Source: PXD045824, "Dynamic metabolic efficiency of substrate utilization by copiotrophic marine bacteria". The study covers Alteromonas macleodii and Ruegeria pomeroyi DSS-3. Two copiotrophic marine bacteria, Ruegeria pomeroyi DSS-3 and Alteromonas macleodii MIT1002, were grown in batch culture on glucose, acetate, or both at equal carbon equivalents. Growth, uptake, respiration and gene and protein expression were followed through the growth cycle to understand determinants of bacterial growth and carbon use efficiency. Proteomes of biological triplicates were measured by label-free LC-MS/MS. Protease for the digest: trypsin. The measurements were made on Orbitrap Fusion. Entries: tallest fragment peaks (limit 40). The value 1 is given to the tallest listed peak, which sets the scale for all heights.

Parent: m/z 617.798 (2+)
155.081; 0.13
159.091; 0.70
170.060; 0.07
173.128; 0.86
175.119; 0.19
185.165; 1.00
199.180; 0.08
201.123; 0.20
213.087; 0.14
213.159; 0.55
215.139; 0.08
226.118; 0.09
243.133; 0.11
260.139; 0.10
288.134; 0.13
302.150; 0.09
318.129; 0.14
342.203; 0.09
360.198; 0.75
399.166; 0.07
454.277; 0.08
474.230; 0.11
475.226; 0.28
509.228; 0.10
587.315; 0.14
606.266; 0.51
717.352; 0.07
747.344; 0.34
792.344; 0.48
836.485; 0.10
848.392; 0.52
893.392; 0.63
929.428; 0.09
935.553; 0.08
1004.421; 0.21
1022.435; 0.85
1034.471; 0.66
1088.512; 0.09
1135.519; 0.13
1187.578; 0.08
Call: VLETWMDGQR
Conf.: 99%
PTMs: none
Elemental formula: C53H83N15O17S
Explained intensity: 61%
Bonds covered: 8 of 9
From protein: Amidohydrolase domain protein (SPOA0316, Q5LKR5)
Protein positions: 538-547
Protein's organism: Ruegeria pomeroyi
Stretches of unproven order: G8-Q9
Ion assignments: immonium W 159.091, y1 175.119, a2 185.165, b2 213.159, internal-LE-28 215.139, internal-LE 243.133, internal-TW-28 260.139, internal-TW 288.134, b3 342.203, y3 360.198, y4 475.226, y5 606.266, y6 792.344, y7 893.392, y8-18 1004.421, y8 1022.435, y9 1135.519
Probable second peptide in the scan: TVWTC(+57.02)LRPDS [z=2] - b2 201.123, y3 318.129, y4 474.230, y5 587.315, y6 747.344, y7 848.392, y8 1034.471